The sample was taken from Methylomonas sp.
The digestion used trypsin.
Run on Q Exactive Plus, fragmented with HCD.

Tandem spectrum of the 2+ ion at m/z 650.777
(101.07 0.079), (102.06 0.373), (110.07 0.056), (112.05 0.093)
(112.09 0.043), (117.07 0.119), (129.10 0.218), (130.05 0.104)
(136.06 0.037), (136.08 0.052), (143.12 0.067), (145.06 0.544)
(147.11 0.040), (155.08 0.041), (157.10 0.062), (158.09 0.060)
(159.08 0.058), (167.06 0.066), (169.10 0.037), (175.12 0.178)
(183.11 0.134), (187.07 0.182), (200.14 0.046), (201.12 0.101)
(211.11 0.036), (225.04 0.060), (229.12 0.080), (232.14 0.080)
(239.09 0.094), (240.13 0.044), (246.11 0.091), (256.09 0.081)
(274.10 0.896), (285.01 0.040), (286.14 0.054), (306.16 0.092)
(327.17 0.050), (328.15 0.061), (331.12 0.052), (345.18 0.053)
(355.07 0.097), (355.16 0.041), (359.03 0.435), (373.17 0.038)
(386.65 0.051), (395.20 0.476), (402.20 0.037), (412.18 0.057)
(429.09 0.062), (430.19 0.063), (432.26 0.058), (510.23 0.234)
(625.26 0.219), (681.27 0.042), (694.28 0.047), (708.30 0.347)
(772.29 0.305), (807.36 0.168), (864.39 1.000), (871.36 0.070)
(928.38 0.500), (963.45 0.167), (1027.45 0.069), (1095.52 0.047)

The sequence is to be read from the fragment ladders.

Precursor neutral mass is 1299.539 Da (m/z 650.777, charge state 2+).

For the y series, read from the C-terminus and start from water plus a proton (19.018):
y1 175.12: +156.10 = R
y2 232.14: +57.02 = G
y3 395.20: +163.06 = Y
y4 510.23: +115.03 = D
y5 625.26: +115.03 = D
y6 772.29: +147.03 = M(+15.99)
y7 871.36: +99.07 = V
y8 928.38: +57.02 = G
y9 1027.45: +99.07 = V
End of the y ladder to MH+: 273.10 = a gap that fits C(+57.02) + L/I, or S + W (order open)

b ladder (N-terminus first), start = proton (1.007):
b2 145.06: +144.05 = a gap that fits G + S (order open)
b3 274.10: +129.04 = E
b4 373.17: +99.07 = V
b5 430.19: +57.02 = G

Reading, N- to C-terminus: [144.05]EVGVM[Oxidation]DDYGR (unresolved stretches are given as masses).

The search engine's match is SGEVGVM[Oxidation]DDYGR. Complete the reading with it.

Gap 144.05 -> SG (144.053)
The peptide's calculated mass is 1299.540 Da.

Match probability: 99%
Annotation:
| m/z | ion |
|---|---|
| 864.39 | y8-64 |
| 274.10 | b3 |
| 145.06 | b2 |
| 928.38 | y8 |
| 395.20 | y3 |
| 102.06 | immonium E |
| 708.30 | y6-64 |
| 772.29 | y6 |
| 510.23 | y4 |
| 625.26 | y5 |
| 129.10 | internal VG-28 |
| 187.07 | internal GE |
| 175.12 | y1 |
| 807.36 | y7-64 |
| 963.45 | y9-64 |
| 117.07 | a2 |
| 201.12 | internal EV-28 |
| 246.11 | a3 |
| 256.09 | b3-18 |
| 229.12 | internal EV |
| 232.14 | y2 |
| 871.36 | y7 |
| 1027.45 | y9 |
| 430.19 | b5 |
| 157.10 | internal VG |
| 158.09 | y1-17 |
| 159.08 | internal GE-28 |
| 412.18 | b5-18 |
| 286.14 | internal GEV |
| 345.18 | a4 |
| 136.08 | immonium Y |
| 386.65 | y6(2+) |
| 112.09 | immonium R-17 |
| 355.16 | b4-18 |
| 373.17 | b4 |
| 402.20 | a5 |
| 211.11 | internal EV-18 |